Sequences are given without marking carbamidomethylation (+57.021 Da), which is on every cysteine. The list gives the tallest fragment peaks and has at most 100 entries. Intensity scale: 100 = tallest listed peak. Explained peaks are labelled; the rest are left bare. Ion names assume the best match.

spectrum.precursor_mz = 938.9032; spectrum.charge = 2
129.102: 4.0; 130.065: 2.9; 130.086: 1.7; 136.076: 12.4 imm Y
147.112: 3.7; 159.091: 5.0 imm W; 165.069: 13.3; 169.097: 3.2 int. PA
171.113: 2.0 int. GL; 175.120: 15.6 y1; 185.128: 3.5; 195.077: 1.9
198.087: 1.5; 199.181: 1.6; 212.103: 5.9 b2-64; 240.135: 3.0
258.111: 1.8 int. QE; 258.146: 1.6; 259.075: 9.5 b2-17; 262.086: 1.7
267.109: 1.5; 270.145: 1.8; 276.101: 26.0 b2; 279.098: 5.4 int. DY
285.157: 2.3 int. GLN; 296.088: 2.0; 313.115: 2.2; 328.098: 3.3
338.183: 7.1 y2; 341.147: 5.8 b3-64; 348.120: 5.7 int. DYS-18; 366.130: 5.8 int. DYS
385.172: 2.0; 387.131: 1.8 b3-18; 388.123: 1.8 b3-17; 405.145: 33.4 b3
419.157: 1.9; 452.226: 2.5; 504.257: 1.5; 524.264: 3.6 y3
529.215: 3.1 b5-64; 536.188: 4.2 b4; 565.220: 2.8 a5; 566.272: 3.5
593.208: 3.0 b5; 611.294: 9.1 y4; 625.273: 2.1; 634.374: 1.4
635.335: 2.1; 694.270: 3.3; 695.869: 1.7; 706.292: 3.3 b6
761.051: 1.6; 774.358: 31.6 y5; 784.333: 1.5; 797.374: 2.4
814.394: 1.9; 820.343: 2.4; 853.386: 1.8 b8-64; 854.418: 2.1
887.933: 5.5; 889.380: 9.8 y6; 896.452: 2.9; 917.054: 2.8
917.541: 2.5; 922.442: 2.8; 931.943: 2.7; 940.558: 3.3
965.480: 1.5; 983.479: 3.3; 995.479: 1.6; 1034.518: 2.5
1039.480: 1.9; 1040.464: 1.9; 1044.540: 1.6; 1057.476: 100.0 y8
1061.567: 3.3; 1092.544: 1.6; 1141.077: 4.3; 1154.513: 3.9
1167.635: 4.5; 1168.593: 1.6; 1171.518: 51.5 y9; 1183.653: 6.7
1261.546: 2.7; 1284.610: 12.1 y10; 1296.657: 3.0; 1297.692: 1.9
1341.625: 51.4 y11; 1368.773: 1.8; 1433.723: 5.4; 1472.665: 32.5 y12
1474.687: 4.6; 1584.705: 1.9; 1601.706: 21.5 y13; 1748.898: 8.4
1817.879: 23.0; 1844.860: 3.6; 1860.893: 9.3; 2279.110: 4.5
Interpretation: M(ox)QEMGLNPADYSWYR
Estimated confidence: 99%
Modifications: oxidation on M1
Formula: C82H117N21O26S2
Precursor mass error: -0.1 ppm
Explained intensity: 69%
Backbone bonds with an ion: 12 of 14
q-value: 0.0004
Precursor neutral mass: 1875.792 Da

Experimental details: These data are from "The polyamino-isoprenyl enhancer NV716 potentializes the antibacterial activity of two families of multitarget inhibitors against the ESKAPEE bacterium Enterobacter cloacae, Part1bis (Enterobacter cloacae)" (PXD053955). In terms of species, the sample is from Enterobacter cloacae. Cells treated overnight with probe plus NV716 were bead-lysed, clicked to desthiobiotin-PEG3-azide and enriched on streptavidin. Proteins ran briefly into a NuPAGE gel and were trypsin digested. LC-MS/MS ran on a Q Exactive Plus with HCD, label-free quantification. Sample details: strain: ATCC 23355; material: cell lysate; extract: streptavidin enrichment of click-labelled proteins. Enzyme: trypsin. The instrument used was Q Exactive Plus. The peak lists were processed by MaxQuant, which moves fragments of known charge to their 1+ m/z.